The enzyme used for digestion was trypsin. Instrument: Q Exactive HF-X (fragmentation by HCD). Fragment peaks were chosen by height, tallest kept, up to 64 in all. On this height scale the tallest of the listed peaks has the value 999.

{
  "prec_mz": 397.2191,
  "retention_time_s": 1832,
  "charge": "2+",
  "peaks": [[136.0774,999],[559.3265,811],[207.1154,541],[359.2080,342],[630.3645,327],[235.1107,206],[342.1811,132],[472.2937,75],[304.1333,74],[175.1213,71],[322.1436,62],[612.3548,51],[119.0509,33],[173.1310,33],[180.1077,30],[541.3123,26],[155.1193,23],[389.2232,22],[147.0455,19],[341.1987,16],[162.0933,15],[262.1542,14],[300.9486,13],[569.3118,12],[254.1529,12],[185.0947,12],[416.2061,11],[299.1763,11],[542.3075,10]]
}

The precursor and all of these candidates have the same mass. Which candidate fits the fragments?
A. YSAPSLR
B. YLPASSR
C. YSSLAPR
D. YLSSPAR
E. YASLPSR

YASLPSR, candidate E.

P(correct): 99%
Ion assignments: [(136.08, "immonium Y"), (175.12, "y1"), (185.09, "int(PS)"), (207.12, "a2"), (235.11, "b2"), (262.15, "y2"), (304.13, "b3-H2O"), (322.14, "b3"), (341.20, "y3-H2O"), (342.18, "y3-NH3"), (359.21, "y3"), (472.29, "y4"), (541.31, "y5-H2O"), (559.33, "y5"), (612.35, "y6-H2O"), (630.36, "y6")]